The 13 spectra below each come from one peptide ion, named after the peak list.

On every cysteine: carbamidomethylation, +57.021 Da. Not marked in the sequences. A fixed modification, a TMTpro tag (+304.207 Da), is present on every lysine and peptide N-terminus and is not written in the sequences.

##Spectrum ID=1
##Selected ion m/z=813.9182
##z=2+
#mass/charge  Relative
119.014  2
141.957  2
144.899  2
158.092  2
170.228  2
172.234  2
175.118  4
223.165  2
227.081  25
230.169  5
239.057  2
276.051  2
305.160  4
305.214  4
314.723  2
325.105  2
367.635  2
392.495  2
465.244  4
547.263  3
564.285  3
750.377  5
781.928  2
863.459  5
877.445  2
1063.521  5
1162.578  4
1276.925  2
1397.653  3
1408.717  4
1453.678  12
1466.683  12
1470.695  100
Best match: CVGELAENQFR
How sure: very high
Mods: only the fixed ones
Cleavages seen: 5 of 10
Order not shown by the fragments: V2-E4, A6-E7, N8-F10
Fragment ions: y1 (175.118) | y4 (564.285) | y7 (877.445) | y10 (1162.578) | b1 (465.244) | b4 (750.377) | b5 (863.459) | y1-NH3 (158.092) | y2-NH3 (305.160) | y4-NH3 (547.263) | intact tag (305.214)

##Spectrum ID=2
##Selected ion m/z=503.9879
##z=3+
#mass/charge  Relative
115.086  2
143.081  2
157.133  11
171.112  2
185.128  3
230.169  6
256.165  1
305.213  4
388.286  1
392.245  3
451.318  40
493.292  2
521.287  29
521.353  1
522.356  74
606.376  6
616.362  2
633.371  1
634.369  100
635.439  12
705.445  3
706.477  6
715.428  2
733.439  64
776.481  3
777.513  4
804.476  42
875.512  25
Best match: SELVAAIAK
How sure: very high
Mods: only the fixed ones
Cleavages seen: 8 of 8
Order not shown by the fragments: none
Fragment ions: y1 (451.318) | y2 (522.356) | y3 (635.439) | y4 (706.477) | y5 (777.513) | b1 (392.245) | b2 (521.287) | b3 (634.369) | b4 (733.439) | b5 (804.476) | b6 (875.512) | b3-H2O (616.362) | b4-H2O (715.428) | a2 (493.292) | a3 (606.376) | a4 (705.445) | a5 (776.481) | AA-CO internal (115.086) | AA internal (143.081) | AI-CO internal (157.133) | VA internal (171.112) | AI internal (185.128) | AAI internal (256.165) | intact tag (305.213)

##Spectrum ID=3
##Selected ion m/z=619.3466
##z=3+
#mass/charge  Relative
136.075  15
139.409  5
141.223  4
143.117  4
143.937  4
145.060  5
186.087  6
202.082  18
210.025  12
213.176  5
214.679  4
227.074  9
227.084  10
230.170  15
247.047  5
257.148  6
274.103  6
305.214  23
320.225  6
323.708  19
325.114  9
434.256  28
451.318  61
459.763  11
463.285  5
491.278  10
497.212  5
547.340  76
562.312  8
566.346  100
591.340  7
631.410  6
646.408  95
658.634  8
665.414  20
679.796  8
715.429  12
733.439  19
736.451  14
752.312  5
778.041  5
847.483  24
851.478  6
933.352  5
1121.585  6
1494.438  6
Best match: ELVSNASDAVDK
How sure: very high
Mods: only the fixed ones
Cleavages seen: 10 of 11
Order not shown by the fragments: A6-S7
Fragment ions: y1 (451.318) | y2 (566.346) | y3 (665.414) | y4 (736.451) | y5 (851.478) | b1 (434.256) | b2 (547.340) | b3 (646.408) | b4 (733.439) | b5 (847.483) | b4-H2O (715.429) | NA internal (186.087) | SN internal (202.082) | ASD internal (274.103) | intact tag (305.214)

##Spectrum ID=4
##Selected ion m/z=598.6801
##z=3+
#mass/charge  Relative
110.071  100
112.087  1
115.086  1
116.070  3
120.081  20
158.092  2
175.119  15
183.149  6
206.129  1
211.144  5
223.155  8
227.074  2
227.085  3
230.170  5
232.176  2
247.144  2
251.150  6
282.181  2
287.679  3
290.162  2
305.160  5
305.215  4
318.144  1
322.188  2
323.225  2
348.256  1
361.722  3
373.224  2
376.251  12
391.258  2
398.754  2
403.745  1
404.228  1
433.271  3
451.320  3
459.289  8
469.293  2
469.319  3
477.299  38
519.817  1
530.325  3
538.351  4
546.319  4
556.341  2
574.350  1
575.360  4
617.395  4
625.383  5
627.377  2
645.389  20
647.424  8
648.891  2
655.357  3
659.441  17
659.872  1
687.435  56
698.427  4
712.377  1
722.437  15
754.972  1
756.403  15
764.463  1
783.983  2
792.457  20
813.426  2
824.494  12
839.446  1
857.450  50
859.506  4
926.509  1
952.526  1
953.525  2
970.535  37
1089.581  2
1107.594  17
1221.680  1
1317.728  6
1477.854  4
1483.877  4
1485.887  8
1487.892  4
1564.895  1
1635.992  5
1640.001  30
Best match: ATPIHLTTSFVFR
How sure: very high
Mods: only the fixed ones
Cleavages seen: 10 of 12
Order not shown by the fragments: S9-V11
Fragment ions: y1 (175.119) | y2 (322.188) | y5 (655.357) | y6 (756.403) | y7 (857.450) | y8 (970.535) | y9 (1107.594) | y11 (1317.728) | b1 (376.251) | b2 (477.299) | b3 (574.350) | b4 (687.435) | b5 (824.494) | b6(2+) (469.293) | b7(2+) (519.817) | y1-NH3 (158.092) | y2-NH3 (305.160) | y3-NH3 (404.228) | y7-H2O (839.446) | y8-H2O (952.526) | y9-H2O (1089.581) | b2-H2O (459.289) | b3-H2O (556.341) | b5-H2O(2+) (403.745) | a1 (348.256) | a4 (659.441) | PI-CO internal (183.149) | PI internal (211.144) | IH-CO internal (223.155) | FV internal (247.144) | IH internal (251.150) | imm H (110.071) | imm R-NH3 (112.087) | imm F (120.081) | intact tag (305.215)

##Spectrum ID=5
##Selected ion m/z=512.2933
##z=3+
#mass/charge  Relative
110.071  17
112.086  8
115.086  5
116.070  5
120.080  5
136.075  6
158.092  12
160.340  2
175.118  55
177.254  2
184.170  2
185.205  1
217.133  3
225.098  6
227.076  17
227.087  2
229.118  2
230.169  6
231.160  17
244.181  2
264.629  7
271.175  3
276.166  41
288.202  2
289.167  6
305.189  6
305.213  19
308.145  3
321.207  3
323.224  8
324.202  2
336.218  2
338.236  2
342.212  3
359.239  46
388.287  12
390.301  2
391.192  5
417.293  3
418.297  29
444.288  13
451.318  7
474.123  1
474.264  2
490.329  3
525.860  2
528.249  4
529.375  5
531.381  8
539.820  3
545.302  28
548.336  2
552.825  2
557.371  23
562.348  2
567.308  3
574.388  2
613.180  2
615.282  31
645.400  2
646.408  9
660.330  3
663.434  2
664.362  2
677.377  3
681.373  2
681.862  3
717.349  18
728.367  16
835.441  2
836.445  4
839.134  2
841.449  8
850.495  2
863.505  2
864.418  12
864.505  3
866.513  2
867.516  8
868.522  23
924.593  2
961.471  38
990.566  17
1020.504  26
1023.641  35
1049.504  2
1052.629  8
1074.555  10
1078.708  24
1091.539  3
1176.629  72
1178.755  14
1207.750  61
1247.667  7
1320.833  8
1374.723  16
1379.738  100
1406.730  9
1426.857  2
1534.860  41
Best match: RIPFGDADALR
How sure: very high
Mods: only the fixed ones
Cleavages seen: 10 of 10
Order not shown by the fragments: none
Fragment ions: y1 (175.118) | y2 (288.202) | y3 (359.239) | y4 (474.264) | y5 (545.302) | y6 (660.330) | y7 (717.349) | y8 (864.418) | y9 (961.471) | y10 (1074.555) | b1(2+) (231.160) | b6 (990.566) | b8 (1176.629) | b9 (1247.667) | y1-NH3 (158.092) | y2-NH3 (271.175) | y3-NH3 (342.212) | b2-NH3 (557.371) | prec (1534.860) | imm R-NH3 (112.086) | imm F (120.080) | intact tag (305.213)

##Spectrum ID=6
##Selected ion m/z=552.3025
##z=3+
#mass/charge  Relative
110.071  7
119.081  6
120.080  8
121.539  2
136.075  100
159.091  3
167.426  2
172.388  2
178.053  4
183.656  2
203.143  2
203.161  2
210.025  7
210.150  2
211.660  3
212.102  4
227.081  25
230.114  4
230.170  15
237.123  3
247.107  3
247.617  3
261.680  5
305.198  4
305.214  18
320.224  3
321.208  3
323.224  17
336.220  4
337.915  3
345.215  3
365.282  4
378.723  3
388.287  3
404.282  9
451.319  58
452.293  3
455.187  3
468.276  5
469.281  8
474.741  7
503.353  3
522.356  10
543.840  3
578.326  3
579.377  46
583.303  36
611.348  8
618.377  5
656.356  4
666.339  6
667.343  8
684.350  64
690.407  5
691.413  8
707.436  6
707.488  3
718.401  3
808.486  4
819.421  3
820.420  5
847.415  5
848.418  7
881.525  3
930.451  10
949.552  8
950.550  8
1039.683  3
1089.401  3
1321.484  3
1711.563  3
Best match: YDTYTQGAK
How sure: very high
Mods: only the fixed ones
Cleavages seen: 8 of 8
Order not shown by the fragments: none
Fragment ions: y1 (451.319) | y2 (522.356) | y2(2+) (261.680) | y3 (579.377) | y4 (707.436) | y5 (808.486) | b1 (468.276) | b2 (583.303) | b3 (684.350) | b4 (847.415) | y4-NH3 (690.407) | b3-H2O (666.339) | b5-H2O (930.451) | a3 (656.356) | a4 (819.421) | TQ-H2O internal (212.102) | TQ internal (230.114) | imm Y (136.075) | intact tag (305.214)

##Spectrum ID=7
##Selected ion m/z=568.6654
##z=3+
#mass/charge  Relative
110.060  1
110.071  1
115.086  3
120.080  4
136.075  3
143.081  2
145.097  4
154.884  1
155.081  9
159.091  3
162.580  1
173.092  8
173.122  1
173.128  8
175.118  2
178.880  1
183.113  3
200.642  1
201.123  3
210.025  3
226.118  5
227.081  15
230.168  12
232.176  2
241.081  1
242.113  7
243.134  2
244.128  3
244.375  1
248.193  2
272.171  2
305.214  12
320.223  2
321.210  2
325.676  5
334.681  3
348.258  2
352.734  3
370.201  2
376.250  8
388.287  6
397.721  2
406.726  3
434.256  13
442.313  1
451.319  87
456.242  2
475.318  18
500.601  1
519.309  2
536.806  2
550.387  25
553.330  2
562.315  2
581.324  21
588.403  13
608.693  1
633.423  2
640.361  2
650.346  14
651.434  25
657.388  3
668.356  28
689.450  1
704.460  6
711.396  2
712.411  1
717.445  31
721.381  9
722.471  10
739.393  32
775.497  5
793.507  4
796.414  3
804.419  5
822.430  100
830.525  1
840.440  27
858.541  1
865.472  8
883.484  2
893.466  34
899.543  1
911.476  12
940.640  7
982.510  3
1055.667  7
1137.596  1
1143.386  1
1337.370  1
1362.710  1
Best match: EFSATAAATVK
How sure: very high
Mods: only the fixed ones
Cleavages seen: 10 of 10
Order not shown by the fragments: none
Fragment ions: y1 (451.319) | y2 (550.387) | y3 (651.434) | y4 (722.471) | y5 (793.507) | b1 (434.256) | b2 (581.324) | b3 (668.356) | b4 (739.393) | b5 (840.440) | b6 (911.476) | b7 (982.510) | y3-H2O (633.423) | y4-H2O (704.460) | y4-H2O(2+) (352.734) | y5-H2O (775.497) | b3-H2O (650.346) | b4-H2O (721.381) | b5-H2O (822.430) | b6-H2O (893.466) | a2 (553.330) | a3 (640.361) | a4 (711.396) | a6 (883.484) | AA-CO internal (115.086) | AA internal (143.081) | AT-CO internal (145.097) | AT-H2O internal (155.081) | AT internal (173.092) | TV-CO internal (173.128) | TV-H2O internal (183.113) | TV internal (201.123) | ATA-H2O internal (226.118) | ATA internal (244.128) | imm F (120.080) | intact tag (305.214)

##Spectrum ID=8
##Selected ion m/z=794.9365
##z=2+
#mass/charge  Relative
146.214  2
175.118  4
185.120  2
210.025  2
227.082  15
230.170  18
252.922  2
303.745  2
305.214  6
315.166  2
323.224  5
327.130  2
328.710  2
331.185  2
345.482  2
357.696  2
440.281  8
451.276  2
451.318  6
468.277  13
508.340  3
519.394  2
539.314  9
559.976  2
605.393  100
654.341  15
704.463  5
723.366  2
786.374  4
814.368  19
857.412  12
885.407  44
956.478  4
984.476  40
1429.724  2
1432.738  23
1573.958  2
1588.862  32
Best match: YADCAVPGK
How sure: very high
Mods: only the fixed ones
Cleavages seen: 8 of 8
Order not shown by the fragments: none
Fragment ions: y1 (451.318) | y2 (508.340) | y3 (605.393) | y4 (704.463) | b1 (468.277) | b2 (539.314) | b3 (654.341) | b4 (814.368) | b5 (885.407) | b6 (984.476) | a1 (440.281) | a4 (786.374) | a5 (857.412) | a6 (956.478) | prec (1588.862) | intact tag (305.214)

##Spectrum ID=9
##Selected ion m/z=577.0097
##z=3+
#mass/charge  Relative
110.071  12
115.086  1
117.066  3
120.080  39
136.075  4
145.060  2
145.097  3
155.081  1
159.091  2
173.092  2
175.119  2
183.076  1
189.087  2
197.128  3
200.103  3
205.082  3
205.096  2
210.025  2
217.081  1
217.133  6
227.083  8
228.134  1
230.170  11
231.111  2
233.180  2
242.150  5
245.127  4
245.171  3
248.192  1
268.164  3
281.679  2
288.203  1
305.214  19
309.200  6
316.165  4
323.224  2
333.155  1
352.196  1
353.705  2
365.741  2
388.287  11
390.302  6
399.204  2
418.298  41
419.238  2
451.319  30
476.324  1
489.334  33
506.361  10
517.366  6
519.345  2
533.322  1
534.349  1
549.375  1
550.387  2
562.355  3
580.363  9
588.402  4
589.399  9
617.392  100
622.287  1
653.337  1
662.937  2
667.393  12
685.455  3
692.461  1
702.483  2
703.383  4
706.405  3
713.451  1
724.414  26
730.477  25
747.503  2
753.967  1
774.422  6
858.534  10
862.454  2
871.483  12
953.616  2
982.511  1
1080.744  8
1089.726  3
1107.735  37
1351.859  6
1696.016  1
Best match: IAQIQFGSEK
How sure: very high
Mods: only the fixed ones
Cleavages seen: 9 of 9
Order not shown by the fragments: none
Fragment ions: y1 (451.319) | y2 (580.363) | y3 (667.393) | y4 (724.414) | y5 (871.483) | b1 (418.298) | b2 (489.334) | b3 (617.392) | b4 (730.477) | b5 (858.534) | y2-H2O (562.355) | y2-H2O(2+) (281.679) | y4-H2O (706.405) | y4-H2O(2+) (353.705) | y6-NH3 (982.511) | b4-NH3 (713.451) | a1 (390.302) | a3 (589.399) | a4 (702.483) | GS-CO internal (117.066) | GS internal (145.060) | SE-CO internal (189.087) | AQ internal (200.103) | FG internal (205.096) | SE internal (217.081) | QI internal (242.150) | QFG internal (333.155) | imm F (120.080) | intact tag (305.214)

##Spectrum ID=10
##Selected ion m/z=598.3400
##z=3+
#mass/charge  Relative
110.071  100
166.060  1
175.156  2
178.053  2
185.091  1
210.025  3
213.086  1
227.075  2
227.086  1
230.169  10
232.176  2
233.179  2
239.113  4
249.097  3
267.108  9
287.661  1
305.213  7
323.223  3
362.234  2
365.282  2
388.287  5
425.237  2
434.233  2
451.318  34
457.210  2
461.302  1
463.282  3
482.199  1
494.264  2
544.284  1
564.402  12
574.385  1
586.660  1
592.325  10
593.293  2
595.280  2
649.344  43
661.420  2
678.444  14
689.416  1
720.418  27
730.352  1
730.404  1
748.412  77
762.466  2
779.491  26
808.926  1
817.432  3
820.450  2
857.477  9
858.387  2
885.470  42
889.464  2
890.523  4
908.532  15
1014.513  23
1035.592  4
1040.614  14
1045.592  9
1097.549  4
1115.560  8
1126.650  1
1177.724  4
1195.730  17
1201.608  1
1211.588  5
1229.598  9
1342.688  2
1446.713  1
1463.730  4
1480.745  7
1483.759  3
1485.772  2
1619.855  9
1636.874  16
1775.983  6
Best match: GTEGVHETNLK
How sure: very high
Mods: only the fixed ones
Cleavages seen: 10 of 10
Order not shown by the fragments: none
Fragment ions: y1 (451.318) | y2 (564.402) | y3 (678.444) | y4 (779.491) | y5 (908.532) | y6 (1045.592) | b1 (362.234) | b2 (463.282) | b3 (592.325) | b4 (649.344) | b5 (748.412) | b6 (885.470) | b7 (1014.513) | b8 (1115.560) | b9 (1229.598) | b10 (1342.688) | y3-NH3 (661.420) | y4-NH3 (762.466) | y5-H2O (890.523) | y7-H2O (1126.650) | b5-H2O (730.404) | b6-H2O(2+) (434.233) | b8-H2O (1097.549) | b9-H2O (1211.588) | a5 (720.418) | a6 (857.477) | a9 (1201.608) | HE-CO internal (239.113) | HE-H2O internal (249.097) | HE internal (267.108) | HETN internal (482.199) | imm H (110.071) | intact tag (305.213)

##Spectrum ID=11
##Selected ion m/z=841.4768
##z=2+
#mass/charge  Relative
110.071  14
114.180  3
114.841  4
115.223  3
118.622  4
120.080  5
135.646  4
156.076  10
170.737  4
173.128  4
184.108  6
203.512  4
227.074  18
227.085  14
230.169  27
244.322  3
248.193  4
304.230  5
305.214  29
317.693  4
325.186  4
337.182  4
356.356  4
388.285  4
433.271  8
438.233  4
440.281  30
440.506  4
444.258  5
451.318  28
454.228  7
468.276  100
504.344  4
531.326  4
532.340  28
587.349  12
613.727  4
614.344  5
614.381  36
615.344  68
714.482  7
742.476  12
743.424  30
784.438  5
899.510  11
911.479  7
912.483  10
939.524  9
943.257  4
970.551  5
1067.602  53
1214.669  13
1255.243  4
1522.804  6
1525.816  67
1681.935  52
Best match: YFPAGVEYK
How sure: very high
Mods: only the fixed ones
Cleavages seen: 7 of 8
Order not shown by the fragments: G5-V6
Fragment ions: y1 (451.318) | y2 (614.381) | y3 (743.424) | y5 (899.510) | y6 (970.551) | y7 (1067.602) | y8 (1214.669) | b1 (468.276) | b2 (615.344) | b6 (939.524) | a1 (440.281) | a2 (587.349) | prec (1681.935) | PAGV internal (325.186) | PAGVE internal (454.228) | imm F (120.080) | intact tag (305.214)

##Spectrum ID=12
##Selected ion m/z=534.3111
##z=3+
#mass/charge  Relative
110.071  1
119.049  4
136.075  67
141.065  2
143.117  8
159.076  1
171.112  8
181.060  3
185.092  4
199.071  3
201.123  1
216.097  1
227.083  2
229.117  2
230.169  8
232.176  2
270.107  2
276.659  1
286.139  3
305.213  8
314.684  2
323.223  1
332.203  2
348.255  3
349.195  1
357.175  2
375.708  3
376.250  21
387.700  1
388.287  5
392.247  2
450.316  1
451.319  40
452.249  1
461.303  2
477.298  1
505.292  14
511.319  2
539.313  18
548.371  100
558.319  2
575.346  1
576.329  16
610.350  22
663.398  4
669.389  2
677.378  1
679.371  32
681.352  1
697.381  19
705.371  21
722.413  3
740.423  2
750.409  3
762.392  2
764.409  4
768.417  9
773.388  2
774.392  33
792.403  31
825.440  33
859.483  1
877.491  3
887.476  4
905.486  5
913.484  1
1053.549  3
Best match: AYASAGLDPK
How sure: very high
Mods: only the fixed ones
Cleavages seen: 9 of 9
Order not shown by the fragments: none
Fragment ions: y1 (451.319) | y2 (548.371) | y3 (663.398) | y3(2+) (332.203) | b1 (376.250) | b2 (539.313) | b3 (610.350) | b4 (697.381) | b5 (768.417) | b6 (825.440) | b8 (1053.549) | b4-H2O (679.371) | b5-H2O (750.409) | a1 (348.255) | a2 (511.319) | a4 (669.389) | a5 (740.423) | AS-H2O internal (141.065) | GL-CO internal (143.117) | AS internal (159.076) | GL internal (171.112) | LD-CO internal (201.123) | SAG internal (216.097) | LD internal (229.117) | GLD internal (286.139) | AGLD internal (357.175) | imm Y (136.075) | intact tag (305.213)

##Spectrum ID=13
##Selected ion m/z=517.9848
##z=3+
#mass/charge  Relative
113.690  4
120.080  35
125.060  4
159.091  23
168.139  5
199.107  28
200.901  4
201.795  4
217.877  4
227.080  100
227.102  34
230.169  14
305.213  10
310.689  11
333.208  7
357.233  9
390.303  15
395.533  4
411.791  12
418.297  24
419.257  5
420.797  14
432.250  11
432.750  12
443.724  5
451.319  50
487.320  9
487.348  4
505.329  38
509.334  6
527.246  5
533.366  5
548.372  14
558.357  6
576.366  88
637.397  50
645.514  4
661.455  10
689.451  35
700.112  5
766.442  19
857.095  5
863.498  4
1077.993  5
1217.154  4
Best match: LGTLPEWK
How sure: very high
Mods: only the fixed ones
Cleavages seen: 6 of 7
Order not shown by the fragments: G2-T3
Fragment ions: y1 (451.319) | y2 (637.397) | y3 (766.442) | y4 (863.498) | y4(2+) (432.250) | b1 (418.297) | b3 (576.366) | b4 (689.451) | y2-NH3(2+) (310.689) | b3-H2O (558.357) | a1 (390.303) | a3 (548.372) | a4 (661.455) | PE-CO internal (199.107) | PE internal (227.102) | imm W (159.091) | intact tag (305.213) | y4(2+) M+1 (432.750)

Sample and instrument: Proteolytic enzyme: trypsin. Which instrument? Orbitrap Exploris 480. The peak lists were processed by MaxQuant, which moves fragments of known charge to their 1+ m/z.